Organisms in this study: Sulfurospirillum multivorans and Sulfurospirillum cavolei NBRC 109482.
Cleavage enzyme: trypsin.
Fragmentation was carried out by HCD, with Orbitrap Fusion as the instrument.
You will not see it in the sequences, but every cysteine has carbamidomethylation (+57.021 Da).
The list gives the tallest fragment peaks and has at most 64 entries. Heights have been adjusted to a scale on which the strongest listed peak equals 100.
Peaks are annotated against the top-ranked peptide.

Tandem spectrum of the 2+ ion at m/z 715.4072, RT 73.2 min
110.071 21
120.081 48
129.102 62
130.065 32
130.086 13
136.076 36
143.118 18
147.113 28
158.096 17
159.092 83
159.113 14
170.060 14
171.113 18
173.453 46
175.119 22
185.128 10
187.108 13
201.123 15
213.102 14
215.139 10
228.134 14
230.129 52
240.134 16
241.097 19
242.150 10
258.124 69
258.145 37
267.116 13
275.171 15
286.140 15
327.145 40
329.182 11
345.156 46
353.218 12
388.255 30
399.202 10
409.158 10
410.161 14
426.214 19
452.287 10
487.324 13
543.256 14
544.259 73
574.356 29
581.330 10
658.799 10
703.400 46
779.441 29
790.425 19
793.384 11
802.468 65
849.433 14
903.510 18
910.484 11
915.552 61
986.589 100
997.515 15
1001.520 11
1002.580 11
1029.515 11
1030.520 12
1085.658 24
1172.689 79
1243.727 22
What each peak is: 147.113 -> y1 +K; 275.171 -> y2 +Q; 388.255 -> y3 +L; 487.324 -> y4 +V; 574.356 -> y5 +S; 703.400 -> y6 +E; 802.468 -> y7 +V; 915.552 -> y8 +L; 986.589 -> y9 +A; 1085.658 -> y10 +V; 1172.689 -> y11 +S; 1243.727 -> y12 +A; 258.124 -> b2 +WA; 345.156 -> b3 +S; 129.102 -> y1-H2O; 130.086 -> y1-NH3; 258.145 -> y2-NH3; 327.145 -> b3-H2O; 426.214 -> b4-H2O; 230.129 -> a2; 143.118 -> int VA-CO; 159.113 -> int SV-CO; 171.113 -> int VA; 185.128 -> int AL; 187.108 -> int SV; 242.150 -> int LQ; 329.182 -> int ASVA; 159.092 -> imm W
Suggested sequence: WASVALVESVLQK [very high]
Modified residues: none | Elemental formula: C66H108N16O19 | Share of listed intensity explained: 60% | Bond coverage: 12 of 12 | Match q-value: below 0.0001 | From protein: Selenocysteine-specific translation elongation factor (SMUL_2909, A0AA86E0T3) | Residues: 456-468 | Measured neutral mass: 1428.800 Da